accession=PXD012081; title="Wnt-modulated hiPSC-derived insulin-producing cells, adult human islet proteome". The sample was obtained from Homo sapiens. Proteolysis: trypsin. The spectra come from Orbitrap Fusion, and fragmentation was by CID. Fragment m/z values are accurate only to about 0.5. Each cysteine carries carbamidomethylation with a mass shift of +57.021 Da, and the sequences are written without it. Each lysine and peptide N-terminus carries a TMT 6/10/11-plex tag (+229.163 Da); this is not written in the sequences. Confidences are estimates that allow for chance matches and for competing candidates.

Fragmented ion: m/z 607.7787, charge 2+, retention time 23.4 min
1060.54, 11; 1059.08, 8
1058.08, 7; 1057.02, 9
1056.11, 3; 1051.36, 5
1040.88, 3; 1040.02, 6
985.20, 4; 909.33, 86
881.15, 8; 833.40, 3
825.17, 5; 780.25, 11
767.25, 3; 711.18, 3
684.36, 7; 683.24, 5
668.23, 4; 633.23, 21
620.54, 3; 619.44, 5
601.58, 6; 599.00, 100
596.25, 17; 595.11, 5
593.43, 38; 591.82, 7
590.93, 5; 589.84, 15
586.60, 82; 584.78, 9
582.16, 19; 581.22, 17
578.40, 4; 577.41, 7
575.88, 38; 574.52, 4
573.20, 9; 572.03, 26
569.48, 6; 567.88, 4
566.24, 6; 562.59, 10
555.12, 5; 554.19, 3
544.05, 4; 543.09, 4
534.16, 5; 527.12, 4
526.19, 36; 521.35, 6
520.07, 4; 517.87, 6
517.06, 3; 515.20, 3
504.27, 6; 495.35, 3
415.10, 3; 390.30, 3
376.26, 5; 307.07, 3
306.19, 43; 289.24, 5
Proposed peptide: CNEFEMR 99%
Theoretical neutral mass: 1213.5423 Da
Precursor mass error: +0.5 ppm
Intensity explained: 36%
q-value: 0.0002
Order taken from the database: C1-N2, M6-R7
Peaks accounted for: 306.19 [y2]; 504.27 [b2]; 582.16 [y4]; 599.00 [precursor-H2O++]; 633.23 [b3]; 711.18 [y5]; 780.25 [b4]; 909.33 [b5]